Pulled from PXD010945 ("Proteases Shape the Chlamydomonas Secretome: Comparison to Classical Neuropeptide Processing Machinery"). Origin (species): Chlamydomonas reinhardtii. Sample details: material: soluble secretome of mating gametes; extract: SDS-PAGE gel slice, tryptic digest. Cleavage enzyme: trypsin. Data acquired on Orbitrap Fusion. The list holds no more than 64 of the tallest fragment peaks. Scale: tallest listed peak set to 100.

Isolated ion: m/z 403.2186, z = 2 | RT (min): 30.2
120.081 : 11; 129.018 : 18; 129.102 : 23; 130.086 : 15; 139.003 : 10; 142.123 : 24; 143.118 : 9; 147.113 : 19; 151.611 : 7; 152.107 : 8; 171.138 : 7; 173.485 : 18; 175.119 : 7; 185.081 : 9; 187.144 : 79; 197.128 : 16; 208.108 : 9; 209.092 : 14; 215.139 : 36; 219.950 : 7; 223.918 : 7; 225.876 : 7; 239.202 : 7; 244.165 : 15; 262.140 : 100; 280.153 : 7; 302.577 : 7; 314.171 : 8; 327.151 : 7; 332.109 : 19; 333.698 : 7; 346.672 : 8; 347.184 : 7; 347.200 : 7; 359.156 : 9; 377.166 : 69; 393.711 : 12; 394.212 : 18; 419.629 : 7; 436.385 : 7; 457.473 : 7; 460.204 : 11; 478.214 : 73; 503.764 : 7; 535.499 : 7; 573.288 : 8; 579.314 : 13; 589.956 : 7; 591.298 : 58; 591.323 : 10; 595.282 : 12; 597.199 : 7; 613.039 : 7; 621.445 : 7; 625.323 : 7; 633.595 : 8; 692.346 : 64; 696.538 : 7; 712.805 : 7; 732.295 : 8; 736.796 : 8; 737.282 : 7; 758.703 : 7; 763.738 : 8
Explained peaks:
| m/z | ion |
|---|---|
| 147.113 | y1 |
| 262.140 | y2 |
| 377.166 | y3 |
| 478.214 | y4 |
| 591.298 | y5 |
| 692.346 | y6 |
| 346.672 | y6^2 |
| 215.139 | b2 |
| 129.102 | y1-H2O |
| 130.086 | y1-NH3 |
| 359.156 | y3-H2O |
| 460.204 | y4-H2O |
| 573.288 | y5-H2O |
| 197.128 | b2-H2O |
| 187.144 | a2 |
| 394.212 | p-H2O^2 |
| 332.109 | internal-TDD |
Proposed peptides:
- LTLTDDK (0.99)
Formula: C34H60N8O14
Theoretical neutral mass: 804.4229 Da
Precursor error: -0.3 ppm
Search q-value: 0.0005
Organism: Chlamydomonas reinhardtii
Measured neutral mass: 804.423 Da
Residues whose order the peaks leave open: none